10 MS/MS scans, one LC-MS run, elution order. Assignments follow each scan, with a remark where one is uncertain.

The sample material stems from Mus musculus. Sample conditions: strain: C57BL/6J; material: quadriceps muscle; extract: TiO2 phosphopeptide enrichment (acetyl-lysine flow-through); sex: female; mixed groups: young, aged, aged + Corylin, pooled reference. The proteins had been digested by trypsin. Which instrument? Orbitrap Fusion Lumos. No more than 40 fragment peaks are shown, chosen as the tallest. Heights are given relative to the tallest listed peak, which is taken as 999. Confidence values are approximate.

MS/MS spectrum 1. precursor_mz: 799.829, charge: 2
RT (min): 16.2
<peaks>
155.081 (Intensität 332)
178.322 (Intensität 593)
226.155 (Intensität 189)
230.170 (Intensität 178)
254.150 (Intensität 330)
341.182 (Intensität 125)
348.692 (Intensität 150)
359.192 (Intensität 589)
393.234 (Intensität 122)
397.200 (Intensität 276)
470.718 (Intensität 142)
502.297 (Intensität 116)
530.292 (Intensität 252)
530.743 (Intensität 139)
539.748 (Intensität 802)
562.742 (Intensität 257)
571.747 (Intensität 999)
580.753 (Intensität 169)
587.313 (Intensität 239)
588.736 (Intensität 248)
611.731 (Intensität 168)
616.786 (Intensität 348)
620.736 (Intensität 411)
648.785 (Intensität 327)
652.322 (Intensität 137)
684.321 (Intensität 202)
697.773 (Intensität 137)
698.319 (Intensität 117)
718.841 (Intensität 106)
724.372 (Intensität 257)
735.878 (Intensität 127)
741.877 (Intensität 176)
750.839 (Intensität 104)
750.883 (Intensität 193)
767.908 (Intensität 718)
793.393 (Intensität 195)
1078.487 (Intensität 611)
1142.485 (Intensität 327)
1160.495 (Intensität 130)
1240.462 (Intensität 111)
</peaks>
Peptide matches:
1. (tmt)-YHGHS(ph)M(ox)SDPGVS	98%
Monoisotopic mass: 1597.6435 Da
Intensity explained: 50%
Organism: Mus musculus
What each peak is: 571.747 b8-H3PO4++ | 359.192 y4 | 620.736 b8++ | 155.081 internal PG | 254.150 internal PGV | 1142.485 b8-H3PO4 | 648.785 b10-H3PO4++ | 724.372 b4 | 530.292 b2 | 587.313 b3 | 793.393 b5-H3PO4 | 230.170 whole tag | 611.731 b8-H2O++ | 470.718 b6-H3PO4++ | 697.773 b10++ | 341.182 y4-H2O | 393.234 b1 | 698.319 b11-H3PO4++ | 502.297 a2 | 1240.462 b8 | 750.839 precursor-H3PO4++

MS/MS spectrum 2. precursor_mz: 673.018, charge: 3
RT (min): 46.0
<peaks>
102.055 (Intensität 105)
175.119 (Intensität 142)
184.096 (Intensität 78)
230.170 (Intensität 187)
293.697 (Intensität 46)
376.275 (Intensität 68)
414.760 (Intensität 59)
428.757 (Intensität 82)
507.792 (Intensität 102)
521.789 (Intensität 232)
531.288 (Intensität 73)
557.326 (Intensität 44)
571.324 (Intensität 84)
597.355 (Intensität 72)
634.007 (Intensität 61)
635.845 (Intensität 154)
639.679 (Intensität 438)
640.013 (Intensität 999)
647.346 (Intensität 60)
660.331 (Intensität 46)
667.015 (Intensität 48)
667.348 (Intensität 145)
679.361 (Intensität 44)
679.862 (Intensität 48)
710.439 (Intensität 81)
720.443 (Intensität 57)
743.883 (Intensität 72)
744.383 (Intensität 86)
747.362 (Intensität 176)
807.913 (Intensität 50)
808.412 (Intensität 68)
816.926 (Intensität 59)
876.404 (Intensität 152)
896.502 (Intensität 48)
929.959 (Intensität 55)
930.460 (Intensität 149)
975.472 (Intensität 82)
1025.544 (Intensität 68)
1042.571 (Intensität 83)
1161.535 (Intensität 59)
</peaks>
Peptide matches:
1. (tmt)-VRELEGEVESEQK(succ)R	90%
Monoisotopic mass: 2016.0327 Da
Intensity explained: 52%
Organism: Mus musculus
What each peak is: 521.789 b7++ | 230.170 whole tag | 747.362 y5 | 635.845 b9++ | 876.404 y6 | 667.348 precursor-NH3+++ | 175.119 y1 | 102.055 imm E | 744.383 b11++ iso1 | 571.324 b8++ | 1042.571 b7 | 975.472 y7 | 428.757 b5++ | 710.439 b4-NH3 | 531.288 y3 | 597.355 b3-NH3 | 743.883 b11++ | 1025.544 b7-NH3 | 808.412 b12++ iso1 | 1161.535 y9 | 807.913 b12++ | 667.015 precursor-H2O+++ | 679.862 b10++ iso1 | 896.502 b6-NH3 | 660.331 y4 | 679.361 b10++

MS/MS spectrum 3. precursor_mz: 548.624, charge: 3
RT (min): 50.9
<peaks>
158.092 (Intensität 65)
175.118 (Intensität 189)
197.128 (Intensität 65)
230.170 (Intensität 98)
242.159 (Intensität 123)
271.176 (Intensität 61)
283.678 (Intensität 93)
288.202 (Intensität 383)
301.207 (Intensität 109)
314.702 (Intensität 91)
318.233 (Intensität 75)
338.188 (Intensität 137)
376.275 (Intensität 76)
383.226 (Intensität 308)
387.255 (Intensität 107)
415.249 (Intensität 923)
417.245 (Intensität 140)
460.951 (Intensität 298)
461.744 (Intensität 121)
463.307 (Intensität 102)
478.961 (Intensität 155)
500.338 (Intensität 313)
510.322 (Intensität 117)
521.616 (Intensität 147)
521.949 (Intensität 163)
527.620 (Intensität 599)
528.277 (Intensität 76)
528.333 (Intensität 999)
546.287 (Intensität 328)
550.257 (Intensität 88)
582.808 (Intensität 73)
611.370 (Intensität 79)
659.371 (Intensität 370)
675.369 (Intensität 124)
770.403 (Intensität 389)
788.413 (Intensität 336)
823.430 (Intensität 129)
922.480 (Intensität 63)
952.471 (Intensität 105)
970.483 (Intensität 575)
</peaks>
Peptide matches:
1. (tmt)-ANLM(ox)QAE(-h2o)IEELR	80%
What each peak is: 528.333 b3 | 415.249 b2 | 770.403 y6 | 288.202 y2 | 659.371 y5 | 546.287 y4 | 500.338 a3 | 175.118 y1 | 417.245 y3 | 823.430 y7-H2O | 675.369 b4 | 510.322 b3-H2O | 301.207 b1 | 387.255 a2 | 952.471 y8-NH3 | 230.170 whole tag | 550.257 y9-NH3++ | 611.370 b4-CH4SO | 528.277 y4-H2O | 158.092 y1-NH3 | 271.176 y2-NH3

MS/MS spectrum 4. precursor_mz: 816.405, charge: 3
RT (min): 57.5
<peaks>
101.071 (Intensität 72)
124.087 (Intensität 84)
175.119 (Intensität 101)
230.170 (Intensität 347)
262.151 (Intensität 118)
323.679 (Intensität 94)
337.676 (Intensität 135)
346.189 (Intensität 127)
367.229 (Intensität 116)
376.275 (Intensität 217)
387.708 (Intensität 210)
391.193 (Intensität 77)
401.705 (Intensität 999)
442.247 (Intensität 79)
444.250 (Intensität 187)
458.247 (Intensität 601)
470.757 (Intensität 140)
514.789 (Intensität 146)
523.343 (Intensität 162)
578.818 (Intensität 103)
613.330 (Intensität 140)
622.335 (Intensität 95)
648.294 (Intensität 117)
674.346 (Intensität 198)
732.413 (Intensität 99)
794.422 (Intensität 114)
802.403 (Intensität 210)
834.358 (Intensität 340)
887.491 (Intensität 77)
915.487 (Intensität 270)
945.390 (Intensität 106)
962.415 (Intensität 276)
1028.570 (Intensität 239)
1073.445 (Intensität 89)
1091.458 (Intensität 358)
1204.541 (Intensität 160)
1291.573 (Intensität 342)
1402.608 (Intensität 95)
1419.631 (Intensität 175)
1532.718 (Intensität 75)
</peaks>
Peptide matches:
1. (tmt)-H(ox)YQQLLQSLEQGEQEESR	35%
What each peak is: 401.705 b4++ | 458.247 b5++ | 1091.458 y9 | 230.170 whole tag | 1291.573 y11 | 834.358 y7 | 962.415 y8 | 915.487 b5 | 1028.570 b6 | 802.403 b4 | 674.346 b3 | 1419.631 y12 | 1204.541 y10 | 514.789 b6++ | 613.330 b8-H2O++ | 337.676 b3++ | 262.151 y2 | 648.294 y5 | 945.390 y8-NH3 | 578.818 b7++ | 175.119 y1 | 1402.608 y12-NH3 | 622.335 b8++ | 1073.445 y9-H2O | 391.193 y3 | 887.491 a5 | 1532.718 y13 | 101.071 imm Q

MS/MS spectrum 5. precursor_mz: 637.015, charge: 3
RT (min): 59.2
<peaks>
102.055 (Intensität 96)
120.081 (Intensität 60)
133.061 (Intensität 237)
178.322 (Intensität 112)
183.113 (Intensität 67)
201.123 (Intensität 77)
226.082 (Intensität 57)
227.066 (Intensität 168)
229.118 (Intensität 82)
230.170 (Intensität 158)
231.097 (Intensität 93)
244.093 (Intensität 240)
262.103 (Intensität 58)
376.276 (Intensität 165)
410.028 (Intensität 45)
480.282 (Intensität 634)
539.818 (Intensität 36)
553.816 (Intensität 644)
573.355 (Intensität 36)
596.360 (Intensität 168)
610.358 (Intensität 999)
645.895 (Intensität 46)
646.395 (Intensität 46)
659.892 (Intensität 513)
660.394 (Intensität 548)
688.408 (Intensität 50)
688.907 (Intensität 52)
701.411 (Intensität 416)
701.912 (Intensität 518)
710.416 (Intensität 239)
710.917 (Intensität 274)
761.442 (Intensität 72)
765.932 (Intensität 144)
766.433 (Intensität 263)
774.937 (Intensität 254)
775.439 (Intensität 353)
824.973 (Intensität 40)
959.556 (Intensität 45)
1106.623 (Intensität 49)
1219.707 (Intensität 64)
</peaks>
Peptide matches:
1. (tmt)-EK(tmt)GADFLVTEVEN	99%
Monoisotopic mass: 1908.0246 Da
Intensity explained: 87%
Organism: Mus musculus
What each peak is: 610.358 b7++ | 553.816 b6++ | 480.282 b5++ | 660.394 b8++ iso1 | 701.912 b9-H2O++ iso1 | 659.892 b8++ | 701.411 b9-H2O++ | 775.439 b10++ iso1 | 710.917 b9++ iso1 | 766.433 b10-H2O++ iso1 | 774.937 b10++ | 244.093 y2-H2O | 710.416 b9++ | 133.061 y1 | 230.170 whole tag | 765.932 b10-H2O++ | 102.055 imm E | 231.097 internal TE | 229.118 internal EV | 201.123 internal VT | 183.113 internal VT-H2O | 1219.707 b7 | 120.081 imm F | 262.103 y2 | 1106.623 b6 | 959.556 b5

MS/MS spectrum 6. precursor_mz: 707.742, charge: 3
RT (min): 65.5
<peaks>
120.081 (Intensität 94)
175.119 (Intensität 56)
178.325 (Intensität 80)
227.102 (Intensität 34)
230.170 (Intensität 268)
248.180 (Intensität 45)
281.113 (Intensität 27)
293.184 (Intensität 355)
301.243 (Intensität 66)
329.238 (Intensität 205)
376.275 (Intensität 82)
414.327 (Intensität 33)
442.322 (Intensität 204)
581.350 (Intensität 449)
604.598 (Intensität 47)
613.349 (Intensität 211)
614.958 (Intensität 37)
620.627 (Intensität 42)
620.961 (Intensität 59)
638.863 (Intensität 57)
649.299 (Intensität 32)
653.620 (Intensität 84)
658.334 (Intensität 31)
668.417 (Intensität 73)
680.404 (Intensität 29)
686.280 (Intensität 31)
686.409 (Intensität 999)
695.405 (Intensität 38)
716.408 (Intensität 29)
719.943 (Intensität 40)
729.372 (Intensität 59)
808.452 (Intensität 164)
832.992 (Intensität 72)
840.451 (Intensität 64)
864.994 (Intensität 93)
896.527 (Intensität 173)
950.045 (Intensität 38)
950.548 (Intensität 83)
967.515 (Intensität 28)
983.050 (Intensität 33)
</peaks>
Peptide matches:
1. (tmt)-VIPELN(deam)GK(tmt)LTGM(ox)AFR	75%
What each peak is: 686.409 precursor-CH4SO+++ | 581.350 y9-CH4SO++ | 230.170 whole tag | 613.349 y9++ | 329.238 b1 | 442.322 b2 | 896.527 b6 | 808.452 y13-CH4SO++ | 120.081 imm F | 864.994 b12++ | 668.417 b4 | 301.243 a1 | 840.451 y13++ | 175.119 y1 | 414.327 a2

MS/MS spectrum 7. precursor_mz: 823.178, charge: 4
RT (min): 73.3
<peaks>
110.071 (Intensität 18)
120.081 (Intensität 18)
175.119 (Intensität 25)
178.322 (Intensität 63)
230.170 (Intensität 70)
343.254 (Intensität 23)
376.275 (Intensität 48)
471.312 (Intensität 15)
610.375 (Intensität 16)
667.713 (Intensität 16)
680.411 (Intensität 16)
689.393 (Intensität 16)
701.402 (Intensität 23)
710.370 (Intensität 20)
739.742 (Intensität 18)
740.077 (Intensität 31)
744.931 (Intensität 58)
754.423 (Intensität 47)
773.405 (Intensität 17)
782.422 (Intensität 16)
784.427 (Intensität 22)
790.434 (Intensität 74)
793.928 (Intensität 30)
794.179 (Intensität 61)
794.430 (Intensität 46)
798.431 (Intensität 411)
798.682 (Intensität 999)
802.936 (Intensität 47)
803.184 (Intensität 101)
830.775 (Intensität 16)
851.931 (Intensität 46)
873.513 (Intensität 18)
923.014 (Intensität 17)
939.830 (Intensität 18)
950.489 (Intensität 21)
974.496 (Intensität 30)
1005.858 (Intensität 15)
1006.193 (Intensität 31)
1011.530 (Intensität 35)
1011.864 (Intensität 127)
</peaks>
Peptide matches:
1. (tmt)-LQTESGEFS(ph)RQLDEK(tmt)EALVSQLSR isolated at M+1	90%
2. (tmt)-LQTES(ph)GEFSRQLDEK(tmt)EALVSQLSR isolated at M+1	10%
The peaks do not settle the modification site.
Monoisotopic mass: 3287.6804 Da
Intensity explained: 69%
Organism: Mus musculus
What each peak is, taking the likeliest candidate: 798.682 precursor-H3PO4++++ iso1 | 798.431 precursor-H3PO4++++ | 230.170 whole tag | 744.931 y11++ | 794.430 y12-NH3++ iso1 | 851.931 b13-H3PO4++ | 793.928 y12-NH3++ | 974.496 b7 | 175.119 y1 | 343.254 b1 | 701.402 b4 | 120.081 imm F | 873.513 y8 | 923.014 y14++ | 689.393 y6 | 667.713 y15+++ | 680.411 y10++ | 471.312 b2

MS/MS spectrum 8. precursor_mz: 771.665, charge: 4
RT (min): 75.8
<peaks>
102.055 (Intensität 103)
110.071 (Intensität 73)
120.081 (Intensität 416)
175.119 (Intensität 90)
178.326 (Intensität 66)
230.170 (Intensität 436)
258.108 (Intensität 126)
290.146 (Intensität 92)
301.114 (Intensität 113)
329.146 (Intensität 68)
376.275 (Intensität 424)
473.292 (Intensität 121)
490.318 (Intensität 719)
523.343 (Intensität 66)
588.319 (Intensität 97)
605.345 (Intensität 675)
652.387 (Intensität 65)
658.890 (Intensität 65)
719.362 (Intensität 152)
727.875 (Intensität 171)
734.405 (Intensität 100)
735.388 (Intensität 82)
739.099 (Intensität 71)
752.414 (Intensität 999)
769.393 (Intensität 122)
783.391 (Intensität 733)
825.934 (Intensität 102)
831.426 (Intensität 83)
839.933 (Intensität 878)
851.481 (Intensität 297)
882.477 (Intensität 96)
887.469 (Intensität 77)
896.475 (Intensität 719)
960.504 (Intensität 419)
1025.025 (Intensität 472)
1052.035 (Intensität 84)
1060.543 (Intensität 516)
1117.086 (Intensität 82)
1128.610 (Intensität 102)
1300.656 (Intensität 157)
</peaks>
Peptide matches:
1. (tmt)-NNIDK(lac)LEGDHQLIQEALVFDNK(tmt)	55%
What each peak is: 752.414 y4 | 839.933 b12++ | 783.391 b11++ | 490.318 y2 | 896.475 b13++ | 605.345 y3 | 1060.543 b16++ | 1025.025 b15++ | 230.170 whole tag | 376.275 y1 | 960.504 b14++ | 120.081 imm F | 851.481 y5 | 1300.656 b9 | 719.362 b10++ | 258.108 internal QE | 473.292 y2-NH3 | 102.055 imm E | 1128.610 b7 | 734.405 y4-H2O | 588.319 y3-NH3 | 1052.035 b16-NH3++ | 831.426 b12-NH3++ | 735.388 y4-NH3 | 1117.086 b17++ | 887.469 b13-H2O++ | 110.071 imm H | 329.146 internal QEA

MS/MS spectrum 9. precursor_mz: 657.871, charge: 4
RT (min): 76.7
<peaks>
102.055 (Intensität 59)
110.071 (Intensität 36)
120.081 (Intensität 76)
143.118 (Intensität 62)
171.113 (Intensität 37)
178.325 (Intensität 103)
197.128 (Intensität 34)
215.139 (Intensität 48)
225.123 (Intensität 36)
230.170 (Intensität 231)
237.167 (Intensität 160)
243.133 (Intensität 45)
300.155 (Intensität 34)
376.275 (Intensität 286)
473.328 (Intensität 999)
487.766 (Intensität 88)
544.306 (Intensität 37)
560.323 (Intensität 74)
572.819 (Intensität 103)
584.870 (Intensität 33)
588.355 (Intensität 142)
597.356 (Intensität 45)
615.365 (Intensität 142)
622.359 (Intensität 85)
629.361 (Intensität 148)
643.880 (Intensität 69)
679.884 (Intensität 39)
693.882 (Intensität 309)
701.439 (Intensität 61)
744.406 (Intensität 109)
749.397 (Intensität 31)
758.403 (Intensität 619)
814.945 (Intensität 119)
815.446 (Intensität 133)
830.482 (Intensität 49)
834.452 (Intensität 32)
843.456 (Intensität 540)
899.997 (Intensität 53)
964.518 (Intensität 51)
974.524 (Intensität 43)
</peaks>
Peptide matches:
1. (tmt)-RPFTQN(deam)LGLEELGIELDPK(tmt)	55%
2. (tmt)-RPFTQ(deam)NLGLEELGIELDPK(tmt)	40%
The peaks do not settle the modification site.
Organism: Mus musculus
What each peak is, taking the likeliest candidate: 473.328 y2 | 758.403 b11++ | 843.456 b13++ | 693.882 b10++ | 376.275 y1 | 230.170 whole tag | 237.167 y2++ | 629.361 b9++ | 588.355 y3 | 815.446 b12++ iso1 | 814.945 b12++ | 572.819 b8++ | 487.766 b6++ | 120.081 imm F | 143.118 internal LG-CO | 701.439 y4 | 102.055 imm E | 899.997 b14++ | 964.518 b15++ | 830.482 y5 | 215.139 internal LE-CO | 243.133 internal LE | 974.524 b6 | 171.113 internal LG | 544.306 b7++ | 225.123 internal LE-H2O | 300.155 internal GLE | 834.452 b13-H2O++ | 749.397 b11-H2O++

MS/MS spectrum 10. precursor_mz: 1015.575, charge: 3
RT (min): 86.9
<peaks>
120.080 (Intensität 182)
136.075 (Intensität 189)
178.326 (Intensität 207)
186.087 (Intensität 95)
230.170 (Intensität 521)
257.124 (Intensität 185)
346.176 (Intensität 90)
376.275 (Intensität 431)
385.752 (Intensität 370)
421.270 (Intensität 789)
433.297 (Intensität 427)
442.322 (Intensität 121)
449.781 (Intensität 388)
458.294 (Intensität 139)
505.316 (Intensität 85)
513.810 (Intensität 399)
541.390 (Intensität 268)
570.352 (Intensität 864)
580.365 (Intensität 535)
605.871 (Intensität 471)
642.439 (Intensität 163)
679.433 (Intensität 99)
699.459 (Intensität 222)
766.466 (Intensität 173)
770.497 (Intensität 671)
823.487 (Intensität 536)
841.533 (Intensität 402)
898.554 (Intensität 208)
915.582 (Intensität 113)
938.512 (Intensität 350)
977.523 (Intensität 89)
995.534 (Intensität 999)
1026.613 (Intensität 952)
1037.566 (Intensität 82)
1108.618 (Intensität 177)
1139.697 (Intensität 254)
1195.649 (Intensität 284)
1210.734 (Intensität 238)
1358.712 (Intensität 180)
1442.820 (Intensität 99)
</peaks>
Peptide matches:
1. (tmt)-VLVTGAAGQIAYSLLYSIGN(deam)GSVFGK(tmt)	99%
Monoisotopic mass: 3043.7000 Da
Intensity explained: 69%
Organism: Mus musculus
What each peak is: 995.534 y8 | 1026.613 b9 | 770.497 b6 | 823.487 y6 | 580.365 y3 | 230.170 whole tag | 376.275 y1 | 433.297 y2 | 841.533 b7 | 938.512 y7 | 1195.649 y10 | 541.390 b3 | 1139.697 b10 | 1210.734 b11 | 699.459 b5 | 898.554 b8 | 136.075 imm Y | 257.124 internal AGQ | 120.080 imm F | 1358.712 y11 | 1108.618 y9 | 766.466 y5 | 642.439 b4 | 442.322 b2 | 679.433 y4 | 1442.820 b13-H2O | 186.087 internal GQ | 977.523 y8-H2O